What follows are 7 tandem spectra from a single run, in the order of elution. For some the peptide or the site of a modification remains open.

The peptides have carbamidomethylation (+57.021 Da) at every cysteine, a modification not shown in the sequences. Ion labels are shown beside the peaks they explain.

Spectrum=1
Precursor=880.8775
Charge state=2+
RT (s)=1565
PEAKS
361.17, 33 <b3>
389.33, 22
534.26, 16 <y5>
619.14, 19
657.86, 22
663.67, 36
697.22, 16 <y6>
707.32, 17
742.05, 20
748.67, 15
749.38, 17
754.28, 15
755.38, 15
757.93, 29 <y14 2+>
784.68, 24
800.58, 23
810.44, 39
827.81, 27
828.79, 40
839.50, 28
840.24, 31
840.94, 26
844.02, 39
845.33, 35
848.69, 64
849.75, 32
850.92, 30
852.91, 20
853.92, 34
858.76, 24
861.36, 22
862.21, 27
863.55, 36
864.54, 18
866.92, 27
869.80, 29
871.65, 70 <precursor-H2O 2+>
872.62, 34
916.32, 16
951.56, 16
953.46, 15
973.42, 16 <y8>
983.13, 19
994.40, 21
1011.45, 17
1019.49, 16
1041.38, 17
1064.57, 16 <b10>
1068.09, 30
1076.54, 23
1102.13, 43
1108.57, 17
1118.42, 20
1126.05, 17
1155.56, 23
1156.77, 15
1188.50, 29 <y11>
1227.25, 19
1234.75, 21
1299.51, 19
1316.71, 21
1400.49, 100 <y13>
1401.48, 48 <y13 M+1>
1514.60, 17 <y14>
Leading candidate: M[Oxidation]VNPDGSAFEYANDSK
Posterior probability: 90%

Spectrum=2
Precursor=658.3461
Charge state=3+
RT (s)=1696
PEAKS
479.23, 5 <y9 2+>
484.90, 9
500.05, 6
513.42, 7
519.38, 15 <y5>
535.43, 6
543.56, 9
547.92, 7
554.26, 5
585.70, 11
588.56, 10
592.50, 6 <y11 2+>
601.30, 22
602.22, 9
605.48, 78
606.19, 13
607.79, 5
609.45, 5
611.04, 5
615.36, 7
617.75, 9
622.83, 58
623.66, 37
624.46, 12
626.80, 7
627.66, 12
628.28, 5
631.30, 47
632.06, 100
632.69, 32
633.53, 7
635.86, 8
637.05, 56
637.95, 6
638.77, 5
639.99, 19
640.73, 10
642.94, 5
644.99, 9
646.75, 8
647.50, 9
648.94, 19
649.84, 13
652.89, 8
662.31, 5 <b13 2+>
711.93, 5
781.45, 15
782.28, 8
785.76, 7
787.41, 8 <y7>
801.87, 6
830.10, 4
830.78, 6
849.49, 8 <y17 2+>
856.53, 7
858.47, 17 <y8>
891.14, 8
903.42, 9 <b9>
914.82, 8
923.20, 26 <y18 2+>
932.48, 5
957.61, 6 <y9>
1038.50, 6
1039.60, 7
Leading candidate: KM[Oxidation]AEAGADILVAHMGLTTK
Posterior probability: 99%

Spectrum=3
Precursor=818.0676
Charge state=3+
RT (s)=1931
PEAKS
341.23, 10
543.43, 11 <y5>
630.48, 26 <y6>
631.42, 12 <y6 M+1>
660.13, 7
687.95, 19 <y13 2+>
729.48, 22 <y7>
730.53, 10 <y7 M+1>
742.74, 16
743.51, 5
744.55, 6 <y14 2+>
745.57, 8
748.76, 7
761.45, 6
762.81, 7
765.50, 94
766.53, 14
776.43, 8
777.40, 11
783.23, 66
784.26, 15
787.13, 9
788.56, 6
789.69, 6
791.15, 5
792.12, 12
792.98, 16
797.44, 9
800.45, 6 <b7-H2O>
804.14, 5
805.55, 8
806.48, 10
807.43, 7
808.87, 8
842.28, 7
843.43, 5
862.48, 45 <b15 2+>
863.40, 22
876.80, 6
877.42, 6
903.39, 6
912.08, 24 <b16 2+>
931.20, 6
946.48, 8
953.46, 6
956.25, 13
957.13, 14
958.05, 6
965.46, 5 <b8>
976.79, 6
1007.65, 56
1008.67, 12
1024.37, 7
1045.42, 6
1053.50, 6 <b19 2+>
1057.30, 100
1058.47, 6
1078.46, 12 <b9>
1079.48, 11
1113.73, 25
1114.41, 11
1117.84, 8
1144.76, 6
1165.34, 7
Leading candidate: TVVEDNCFIGCNSNLVSPVTVK
Posterior probability: 90%

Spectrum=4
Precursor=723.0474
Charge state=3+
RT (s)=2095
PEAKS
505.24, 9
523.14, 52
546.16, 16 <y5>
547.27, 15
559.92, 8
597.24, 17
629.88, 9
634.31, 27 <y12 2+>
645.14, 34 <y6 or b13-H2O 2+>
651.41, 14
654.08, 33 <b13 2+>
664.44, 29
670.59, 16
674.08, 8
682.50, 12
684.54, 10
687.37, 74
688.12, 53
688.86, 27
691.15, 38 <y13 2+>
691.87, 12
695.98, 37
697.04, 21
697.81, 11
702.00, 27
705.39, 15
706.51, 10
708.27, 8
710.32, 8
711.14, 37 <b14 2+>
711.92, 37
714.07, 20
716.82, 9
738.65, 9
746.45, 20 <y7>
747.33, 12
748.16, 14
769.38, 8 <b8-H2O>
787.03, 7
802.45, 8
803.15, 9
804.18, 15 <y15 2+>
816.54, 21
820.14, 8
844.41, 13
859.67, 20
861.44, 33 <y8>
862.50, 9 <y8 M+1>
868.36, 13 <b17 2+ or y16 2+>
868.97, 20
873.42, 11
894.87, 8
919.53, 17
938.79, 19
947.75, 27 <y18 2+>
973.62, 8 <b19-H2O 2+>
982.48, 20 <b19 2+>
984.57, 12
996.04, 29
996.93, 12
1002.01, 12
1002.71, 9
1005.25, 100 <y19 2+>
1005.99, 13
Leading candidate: SADGTELLIHVGIDTVNLDGK
Posterior probability: 99%

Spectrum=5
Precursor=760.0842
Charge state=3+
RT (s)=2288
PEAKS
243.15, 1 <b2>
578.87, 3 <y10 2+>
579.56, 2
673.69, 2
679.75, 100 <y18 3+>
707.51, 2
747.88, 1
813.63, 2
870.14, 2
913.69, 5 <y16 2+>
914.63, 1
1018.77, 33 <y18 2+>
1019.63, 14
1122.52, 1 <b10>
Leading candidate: IEPLSLDQLLHPTFDEVALK
Posterior probability: 90%

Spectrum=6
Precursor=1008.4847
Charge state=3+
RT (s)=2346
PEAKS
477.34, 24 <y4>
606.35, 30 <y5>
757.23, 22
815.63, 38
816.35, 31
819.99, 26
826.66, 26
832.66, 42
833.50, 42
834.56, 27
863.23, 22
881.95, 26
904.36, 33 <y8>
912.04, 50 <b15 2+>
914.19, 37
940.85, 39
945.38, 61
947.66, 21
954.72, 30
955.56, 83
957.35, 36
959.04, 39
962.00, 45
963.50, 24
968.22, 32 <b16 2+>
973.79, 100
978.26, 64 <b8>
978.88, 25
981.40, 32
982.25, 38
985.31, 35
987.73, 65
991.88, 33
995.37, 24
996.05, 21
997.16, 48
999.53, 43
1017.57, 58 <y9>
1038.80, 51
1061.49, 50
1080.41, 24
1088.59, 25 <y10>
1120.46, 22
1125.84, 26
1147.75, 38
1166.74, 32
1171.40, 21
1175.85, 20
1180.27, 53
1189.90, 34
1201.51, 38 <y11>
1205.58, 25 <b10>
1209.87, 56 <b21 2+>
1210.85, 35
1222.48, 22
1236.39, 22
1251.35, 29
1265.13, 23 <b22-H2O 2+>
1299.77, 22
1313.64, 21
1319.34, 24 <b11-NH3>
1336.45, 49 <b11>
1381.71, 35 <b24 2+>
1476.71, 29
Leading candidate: FVLM[Oxidation]NLDENIMDQQDIALANLENTDK
Posterior probability: 70%
Close rivals: FVLMNLDENIM[Oxidation]DQQDIALANLENTDK, 15%
The peaks do not settle the modification site.

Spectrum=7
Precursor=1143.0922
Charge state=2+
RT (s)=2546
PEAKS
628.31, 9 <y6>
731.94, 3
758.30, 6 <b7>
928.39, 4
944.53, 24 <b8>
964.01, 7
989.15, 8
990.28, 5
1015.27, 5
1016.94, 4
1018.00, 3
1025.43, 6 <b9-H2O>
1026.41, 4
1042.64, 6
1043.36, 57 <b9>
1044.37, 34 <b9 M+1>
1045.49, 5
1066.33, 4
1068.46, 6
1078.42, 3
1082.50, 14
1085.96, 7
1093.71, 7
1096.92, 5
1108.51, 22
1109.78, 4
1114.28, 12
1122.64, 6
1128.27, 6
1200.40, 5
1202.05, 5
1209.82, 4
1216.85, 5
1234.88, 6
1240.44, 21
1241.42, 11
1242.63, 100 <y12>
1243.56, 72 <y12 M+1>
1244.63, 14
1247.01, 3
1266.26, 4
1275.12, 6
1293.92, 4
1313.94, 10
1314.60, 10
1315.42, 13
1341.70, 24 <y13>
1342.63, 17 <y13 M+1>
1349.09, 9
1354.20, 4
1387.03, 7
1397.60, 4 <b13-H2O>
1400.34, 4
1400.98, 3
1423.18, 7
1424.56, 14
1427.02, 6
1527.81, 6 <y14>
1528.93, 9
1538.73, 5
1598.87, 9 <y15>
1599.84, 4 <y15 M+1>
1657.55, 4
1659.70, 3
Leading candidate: DEDIDVAWVPGAFEIPLIASK
Posterior probability: 90%

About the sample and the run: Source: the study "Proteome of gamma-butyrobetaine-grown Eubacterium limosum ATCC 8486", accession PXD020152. The biological material was derived from Eubacterium limosum. Experimental condition: strain: ATCC 8486; genome: CP019962.1; material: cells; treatment: gamma-butyrobetaine as growth substrate; dose: 50 mM; medium: defined anaerobic low salt medium. Digestion: trypsin. For these measurements the instrument was Orbitrap Fusion. Fragments were measured at unit resolution, so match them within 0.5 m/z.